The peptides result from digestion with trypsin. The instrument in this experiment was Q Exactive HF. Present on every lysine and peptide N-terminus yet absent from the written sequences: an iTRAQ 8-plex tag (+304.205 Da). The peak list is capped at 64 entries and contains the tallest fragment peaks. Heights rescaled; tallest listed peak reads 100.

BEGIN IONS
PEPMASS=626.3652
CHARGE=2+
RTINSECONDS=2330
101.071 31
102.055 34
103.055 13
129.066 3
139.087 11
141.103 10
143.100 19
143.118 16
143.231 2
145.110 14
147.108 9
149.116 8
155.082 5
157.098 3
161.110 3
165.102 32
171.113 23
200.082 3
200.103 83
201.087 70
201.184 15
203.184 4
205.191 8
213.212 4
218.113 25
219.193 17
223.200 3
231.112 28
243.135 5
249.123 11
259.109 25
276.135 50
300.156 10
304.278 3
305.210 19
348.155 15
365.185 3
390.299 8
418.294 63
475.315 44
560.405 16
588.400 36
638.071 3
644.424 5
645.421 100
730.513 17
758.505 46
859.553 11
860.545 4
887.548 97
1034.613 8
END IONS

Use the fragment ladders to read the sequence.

Precursor: m/z 626.3652; charge: 2+; neutral mass: 1250.716 Da.

b series read N-terminus first; origin at a proton (1.007):
b1 418.294: +417.287 = L/I with the terminal +304.21
b2 475.315: +57.021 = G
b3 588.400: +113.085 = L/I
b4 645.421: +57.021 = G
b5 758.505: +113.084 = L/I
b6 887.548: +129.043 = E
b7 1034.613: +147.065 = F
Last b -> MH+ - H2O (whole peptide): 199.10 = perhaps A + Q (order unknown)

Together the steps give LGLGLEF<199.10>, with each open stretch written as its mass. L is written for L/I.

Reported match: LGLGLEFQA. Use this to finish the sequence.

- QA: calculated 199.096, observed 199.10
Calculated mass 1250.718 Da; observed 1250.716 Da.

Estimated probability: 99%
Explained peaks: immonium Q at 101.071, immonium E at 102.055, internal GL-CO at 143.118, internal GL at 171.113, y2-H2O+ at 200.103, y2-NH3+ at 201.087, y2+ at 218.113, internal LE at 243.135, internal FQ at 276.135, internal GLE at 300.156, cleaved tag at 305.210, y3-NH3+ at 348.155, y3+ at 365.185, a1+ at 390.299, b1+ at 418.294, b2+ at 475.315, a3+ at 560.405, b3+ at 588.400, b4+ at 645.421, a5+ at 730.513, b5+ at 758.505, a6+ at 859.553, b6+ at 887.548, b7+ at 1034.613